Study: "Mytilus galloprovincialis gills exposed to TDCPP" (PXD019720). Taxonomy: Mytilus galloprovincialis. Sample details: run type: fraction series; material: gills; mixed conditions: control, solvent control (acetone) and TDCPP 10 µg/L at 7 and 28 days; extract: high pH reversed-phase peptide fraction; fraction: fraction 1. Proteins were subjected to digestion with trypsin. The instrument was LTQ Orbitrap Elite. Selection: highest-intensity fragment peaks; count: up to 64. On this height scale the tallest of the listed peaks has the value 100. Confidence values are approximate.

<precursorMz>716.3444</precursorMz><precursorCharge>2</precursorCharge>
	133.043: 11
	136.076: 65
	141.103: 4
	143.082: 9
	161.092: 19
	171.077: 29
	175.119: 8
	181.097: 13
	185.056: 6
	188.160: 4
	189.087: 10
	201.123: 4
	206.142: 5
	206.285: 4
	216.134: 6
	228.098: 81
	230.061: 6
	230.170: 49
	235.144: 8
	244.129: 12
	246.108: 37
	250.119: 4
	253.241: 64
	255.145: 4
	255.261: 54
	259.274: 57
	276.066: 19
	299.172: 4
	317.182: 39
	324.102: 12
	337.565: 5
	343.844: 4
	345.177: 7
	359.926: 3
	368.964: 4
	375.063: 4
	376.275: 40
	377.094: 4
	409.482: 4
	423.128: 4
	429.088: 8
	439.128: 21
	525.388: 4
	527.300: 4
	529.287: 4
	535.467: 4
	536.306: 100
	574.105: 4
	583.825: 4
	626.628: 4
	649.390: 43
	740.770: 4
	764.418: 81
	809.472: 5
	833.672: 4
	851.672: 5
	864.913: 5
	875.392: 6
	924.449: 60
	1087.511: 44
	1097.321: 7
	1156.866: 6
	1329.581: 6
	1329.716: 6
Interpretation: TSGVYC(cam)DIC(cam)K(tmt)
Probability correct: 99%
Mods: carbamidomethylation on C6, carbamidomethylation on C9 and a TMT 6/10/11-plex tag on K10; Error: +0.4 ppm; Explained intensity: 67%; Bonds covered: 8 of 9; From protein: Saposin (MGAL_10B011361, A0A8B6D0W8); Protein's organism: Mytilus galloprovincialis
Assigned peaks:
376.275,y1
536.306,y2
649.390,y3
764.418,y4
924.449,y5
1087.511,y6
189.087,b2
246.108,b3
345.177,b4
171.077,b2-H2O
228.098,b3-H2O
161.092,a2
317.182,a4
244.129,SGV internal
276.066,C(cam)D internal
324.102,YC(cam) internal
439.128,YC(cam)D internal
133.043,immonium C(cam)
136.076,immonium Y
230.170,cleaved tag